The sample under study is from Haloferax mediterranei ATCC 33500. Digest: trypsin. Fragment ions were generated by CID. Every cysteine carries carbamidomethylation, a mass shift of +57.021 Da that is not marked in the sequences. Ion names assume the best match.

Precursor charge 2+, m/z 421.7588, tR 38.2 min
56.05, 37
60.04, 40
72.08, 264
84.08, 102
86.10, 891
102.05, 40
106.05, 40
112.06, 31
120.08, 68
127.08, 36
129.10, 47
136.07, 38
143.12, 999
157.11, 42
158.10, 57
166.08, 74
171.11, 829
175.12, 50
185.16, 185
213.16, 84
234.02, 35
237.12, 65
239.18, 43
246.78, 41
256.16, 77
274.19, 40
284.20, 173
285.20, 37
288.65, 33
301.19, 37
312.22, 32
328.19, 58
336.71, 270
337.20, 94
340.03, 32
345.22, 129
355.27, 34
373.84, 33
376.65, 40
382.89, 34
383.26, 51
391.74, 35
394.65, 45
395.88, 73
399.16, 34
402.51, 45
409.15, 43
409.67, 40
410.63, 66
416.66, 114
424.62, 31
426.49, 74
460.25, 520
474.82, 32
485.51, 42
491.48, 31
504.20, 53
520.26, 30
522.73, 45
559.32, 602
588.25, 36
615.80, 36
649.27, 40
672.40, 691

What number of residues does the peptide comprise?
Its length is 8 residues.

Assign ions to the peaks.
- 175.12: y1 +R
- 274.19: y2 +V
- 345.22: y3 +A
- 460.25: y4 +D
- 559.32: y5 +V
- 672.40: y6 +I
- 336.71: y6^2
- 171.11: b2 +AV
- 284.20: b3 +I
- 383.26: b4 +V
- 157.11: y1-18
- 158.10: y1-17
- 328.19: y6-17^2
- 143.12: a2
- 355.27: a4
- 72.08: imm(V)
- 86.10: imm(L/I)

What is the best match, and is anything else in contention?
#1 AVIVDAVR (99%)

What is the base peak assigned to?
m/z 143.12 is due to a2, that is, the first 2 residues (AV), charge 1+, minus CO.